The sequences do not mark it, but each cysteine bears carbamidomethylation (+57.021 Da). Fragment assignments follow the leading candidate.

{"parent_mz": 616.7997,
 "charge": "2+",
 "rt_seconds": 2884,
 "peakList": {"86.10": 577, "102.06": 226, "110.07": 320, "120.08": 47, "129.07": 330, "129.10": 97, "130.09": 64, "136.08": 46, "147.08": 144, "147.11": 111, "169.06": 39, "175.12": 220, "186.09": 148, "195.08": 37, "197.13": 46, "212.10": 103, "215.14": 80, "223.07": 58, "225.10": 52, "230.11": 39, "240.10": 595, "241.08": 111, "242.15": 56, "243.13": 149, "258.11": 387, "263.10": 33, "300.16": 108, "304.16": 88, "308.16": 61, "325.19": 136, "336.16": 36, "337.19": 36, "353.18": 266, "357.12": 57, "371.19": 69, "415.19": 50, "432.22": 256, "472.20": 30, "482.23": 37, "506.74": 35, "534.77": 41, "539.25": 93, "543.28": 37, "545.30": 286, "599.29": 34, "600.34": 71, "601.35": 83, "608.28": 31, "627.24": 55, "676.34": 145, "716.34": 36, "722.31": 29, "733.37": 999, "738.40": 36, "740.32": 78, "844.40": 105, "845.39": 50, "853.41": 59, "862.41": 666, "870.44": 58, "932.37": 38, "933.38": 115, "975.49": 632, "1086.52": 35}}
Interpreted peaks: 175.12 y1 | 304.16 y2 | 432.22 y3 | 545.30 y4 | 676.34 y5 | 733.37 y6 | 862.41 y7 | 975.49 y8 | 258.11 b2 | 371.19 b3 | 415.19 y3-NH3 | 716.34 y6-NH3 | 844.40 y7-H2O | 845.39 y7-NH3 | 1086.52 y9-NH3 | 543.28 y9-H2O^2 | 240.10 b2-H2O | 241.08 b2-NH3 | 353.18 b3-H2O | 482.23 b4-H2O | 539.25 b5-H2O | 102.06 a1 | 230.11 a2 | 608.28 precursor-NH3^2 | 215.14 int(LE-CO) | 242.15 int(QL) | 243.13 int(LE) | 300.16 int(LEG) | 86.10 imm L/I
Possible identities:
1. EQLEGMIQER [secure]
Mods: none; Elemental formula: C50H85N15O19S; Theoretical neutral mass: 1231.5867 Da; Mass error: -1.5 ppm; Bonds covered: 8 of 9; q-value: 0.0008; Order not shown by the fragments: E1-Q2

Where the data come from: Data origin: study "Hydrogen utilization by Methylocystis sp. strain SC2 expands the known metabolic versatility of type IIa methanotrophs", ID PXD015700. The sample was obtained from Methylocystis hydrogenophila. Recorded for this sample: strain: SC2; material: cells. Digestion protease: trypsin. The peptides were measured on Q Exactive.